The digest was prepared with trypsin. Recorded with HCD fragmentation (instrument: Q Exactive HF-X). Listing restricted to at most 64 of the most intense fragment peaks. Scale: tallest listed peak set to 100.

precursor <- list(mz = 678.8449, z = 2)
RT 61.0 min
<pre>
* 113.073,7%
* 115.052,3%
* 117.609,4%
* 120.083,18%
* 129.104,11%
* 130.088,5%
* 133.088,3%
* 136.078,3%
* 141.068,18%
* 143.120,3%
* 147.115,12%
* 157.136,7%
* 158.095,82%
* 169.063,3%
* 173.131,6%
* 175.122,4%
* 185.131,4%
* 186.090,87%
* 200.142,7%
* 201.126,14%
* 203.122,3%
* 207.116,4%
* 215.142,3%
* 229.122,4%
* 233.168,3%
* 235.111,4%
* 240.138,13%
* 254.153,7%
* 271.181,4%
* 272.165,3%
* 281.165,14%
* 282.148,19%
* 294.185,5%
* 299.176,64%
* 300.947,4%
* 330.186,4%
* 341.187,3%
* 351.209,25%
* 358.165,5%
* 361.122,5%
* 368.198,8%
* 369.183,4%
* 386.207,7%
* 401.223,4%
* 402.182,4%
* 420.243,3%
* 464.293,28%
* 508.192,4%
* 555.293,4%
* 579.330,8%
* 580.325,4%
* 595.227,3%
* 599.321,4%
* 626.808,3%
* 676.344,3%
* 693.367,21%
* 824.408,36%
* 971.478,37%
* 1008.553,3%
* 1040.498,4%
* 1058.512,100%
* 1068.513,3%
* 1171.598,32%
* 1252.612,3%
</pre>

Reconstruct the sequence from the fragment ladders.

Precursor record: m/z 678.8449 | charge 2+ | neutral mass 1355.675 Da.

We read the y series from the C-terminus, starting from water plus a proton (19.018):
y1 147.115: +128.097 = K
y2 294.185: +147.070 = F
y3 351.209: +57.024 = G
y4 464.293: +113.084 = L/I
y6 693.367: +229.074 = tentatively D + N, order unknown
y7 824.408: +131.041 = M
y8 971.478: +147.070 = F
y9 1058.512: +87.034 = S
y10 1171.598: +113.086 = L/I
Whole peptide (MH+) minus the last y ion: 185.08 = tentatively A + N, or G + Q, order unknown

b fragments, read from the N-terminus, starting with one proton (1.007):
b2 186.090: +185.083 = tentatively A + N, or G + Q, order unknown
b3 299.176: +113.086 = L/I
b4 386.207: +87.031 = S

Sequence with mass gaps: (185.083 Da)LSFM(229.074 Da)LGFK. Leu and Ile weigh the same, so both are written L.

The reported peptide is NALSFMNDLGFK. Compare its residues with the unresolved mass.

NA accounts for the 185.083 gap (calc. 185.080).
ND accounts for the 229.074 gap (calc. 229.070).
Total: 1355.654 Da calculated, 1355.675 Da from the precursor.

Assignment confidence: confident, 99%
Fragment assignments: {"147.115": "y1", "294.185": "y2", "351.209": "y3", "464.293": "y4", "693.367": "y6", "824.408": "y7", "971.478": "y8", "1058.512": "y9", "1171.598": "y10", "186.090": "b2", "299.176": "b3", "386.207": "b4", "129.104": "y1-H2O", "130.088": "y1-NH3", "676.344": "y6-NH3", "1040.498": "y9-H2O", "169.063": "b2-NH3", "281.165": "b3-H2O", "282.148": "b3-NH3", "368.198": "b4-H2O", "369.183": "b4-NH3", "158.095": "a2", "271.181": "a3", "157.136": "internal AL-CO", "173.131": "internal LS-CO", "185.131": "internal AL", "201.126": "internal LS", "207.116": "internal SF-CO", "229.122": "internal DL", "235.111": "internal SF", "254.153": "internal ALS-H2O", "272.165": "internal ALS", "361.122": "internal MND", "508.192": "internal FMND", "120.083": "immonium F"}